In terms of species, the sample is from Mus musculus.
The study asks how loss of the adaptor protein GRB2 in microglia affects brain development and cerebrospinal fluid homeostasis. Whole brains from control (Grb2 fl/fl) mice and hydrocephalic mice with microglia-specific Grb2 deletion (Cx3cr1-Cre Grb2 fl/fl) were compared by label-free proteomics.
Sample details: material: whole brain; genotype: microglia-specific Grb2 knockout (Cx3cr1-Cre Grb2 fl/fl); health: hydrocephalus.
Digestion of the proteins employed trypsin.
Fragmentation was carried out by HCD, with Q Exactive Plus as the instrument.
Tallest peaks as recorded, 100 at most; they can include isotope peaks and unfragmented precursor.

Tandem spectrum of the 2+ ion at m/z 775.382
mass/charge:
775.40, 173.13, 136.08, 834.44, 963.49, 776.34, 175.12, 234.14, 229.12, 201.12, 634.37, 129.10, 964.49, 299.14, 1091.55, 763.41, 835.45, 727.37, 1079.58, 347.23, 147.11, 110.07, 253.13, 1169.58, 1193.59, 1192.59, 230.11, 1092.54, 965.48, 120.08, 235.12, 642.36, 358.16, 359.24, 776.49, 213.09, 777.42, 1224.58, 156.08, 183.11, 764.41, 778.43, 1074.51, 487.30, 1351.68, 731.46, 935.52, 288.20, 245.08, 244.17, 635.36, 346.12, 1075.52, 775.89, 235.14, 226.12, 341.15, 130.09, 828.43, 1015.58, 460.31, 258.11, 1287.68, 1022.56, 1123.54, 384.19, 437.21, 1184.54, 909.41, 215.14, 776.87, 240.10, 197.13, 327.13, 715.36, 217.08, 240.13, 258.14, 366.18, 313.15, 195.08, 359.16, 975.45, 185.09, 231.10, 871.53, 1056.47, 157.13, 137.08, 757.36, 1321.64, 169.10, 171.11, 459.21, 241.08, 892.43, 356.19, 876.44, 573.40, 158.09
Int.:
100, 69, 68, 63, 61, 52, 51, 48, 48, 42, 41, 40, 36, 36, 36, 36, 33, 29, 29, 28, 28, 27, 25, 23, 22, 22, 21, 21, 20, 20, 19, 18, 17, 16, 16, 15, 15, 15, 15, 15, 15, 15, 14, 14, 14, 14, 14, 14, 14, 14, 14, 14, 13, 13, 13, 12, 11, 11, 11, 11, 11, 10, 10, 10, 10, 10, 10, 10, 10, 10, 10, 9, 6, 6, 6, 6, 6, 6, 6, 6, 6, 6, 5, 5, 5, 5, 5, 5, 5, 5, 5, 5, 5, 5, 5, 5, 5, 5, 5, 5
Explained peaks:
175.12	y(1) +R
288.20	y(2) +L
359.24	y(3) +A
487.30	y(4) +Q
634.37	y(5) +F
763.41	y(6) +E
834.44	y(7) +A
963.49	y(8) +E
1091.55	y(9) +Q
1192.59	y(10) +T
1321.64	y(11) +E
229.12	b(2) +LD
358.16	b(3) +E
459.21	b(4) +T
158.09	y(1)-NH3
1074.51	y(9)-NH3
201.12	a(2)
341.15	internal-ETQ-H2O
346.12	internal-DET
359.16	internal-ETQ
120.08	imm(F)
635.36	y(5) isotope
764.41	y(6) isotope
835.45	y(7) isotope
964.49	y(8) isotope
1075.52	y(9)-NH3 isotope
1193.59	y(10) isotope
Proposed sequence: LDETQEAEFQALR (prob. 0.99)
Mods: none | Formula: C66H104N18O25 | Intensity explained: 36% | Precursor neutral mass: 1548.749 Da | Stretches of unproven order: L1-D2